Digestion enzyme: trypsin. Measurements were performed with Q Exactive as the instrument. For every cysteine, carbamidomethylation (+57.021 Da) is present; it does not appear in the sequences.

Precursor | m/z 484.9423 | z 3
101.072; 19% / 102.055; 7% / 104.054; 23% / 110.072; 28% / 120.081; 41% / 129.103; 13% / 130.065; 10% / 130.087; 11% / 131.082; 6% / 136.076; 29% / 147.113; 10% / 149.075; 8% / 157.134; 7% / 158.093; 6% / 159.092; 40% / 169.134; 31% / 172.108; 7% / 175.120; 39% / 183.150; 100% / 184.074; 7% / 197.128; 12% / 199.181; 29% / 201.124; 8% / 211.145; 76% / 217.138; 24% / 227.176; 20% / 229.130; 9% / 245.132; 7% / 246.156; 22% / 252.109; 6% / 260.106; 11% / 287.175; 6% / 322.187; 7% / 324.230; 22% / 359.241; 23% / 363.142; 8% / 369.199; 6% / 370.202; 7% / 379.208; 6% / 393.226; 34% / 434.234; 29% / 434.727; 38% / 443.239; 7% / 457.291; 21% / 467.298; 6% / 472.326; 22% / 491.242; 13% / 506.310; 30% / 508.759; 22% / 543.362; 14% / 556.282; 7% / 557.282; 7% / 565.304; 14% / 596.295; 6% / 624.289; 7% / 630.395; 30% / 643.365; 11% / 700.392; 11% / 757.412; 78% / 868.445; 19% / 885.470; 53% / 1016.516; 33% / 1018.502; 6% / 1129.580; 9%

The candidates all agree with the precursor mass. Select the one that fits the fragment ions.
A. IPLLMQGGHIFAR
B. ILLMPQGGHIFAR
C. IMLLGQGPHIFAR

A. Ion types: b and y; matched: 17 for A, 13 for B and 7 for C.

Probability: 99%
Peak assignments:
* 101.072 = Q immonium
* 104.054 = M immonium
* 110.072 = H immonium
* 120.081 = F immonium
* 158.093 = y1-NH3
* 175.120 = y1
* 183.150 = a2
* 199.181 = internal-LL-CO
* 211.145 = b2
* 217.138 = internal-LM-CO
* 227.176 = internal-LL
* 229.130 = y2-NH3
* 245.132 = internal-LM
* 246.156 = y2
* 252.109 = internal-GGH
* 260.106 = internal-MQ
* 322.187 = y5²⁺
* 324.230 = b3
* 379.208 = y7²⁺
* 393.226 = y3
* 434.727 = y8-NH3²⁺
* 443.239 = y8²⁺
* 506.310 = y4
* 508.759 = y9²⁺
* 565.304 = y10²⁺
* 643.365 = y5
* 700.392 = y6
* 757.412 = y7
* 868.445 = y8-NH3
* 885.470 = y8
* 1016.516 = y9
* 1129.580 = y10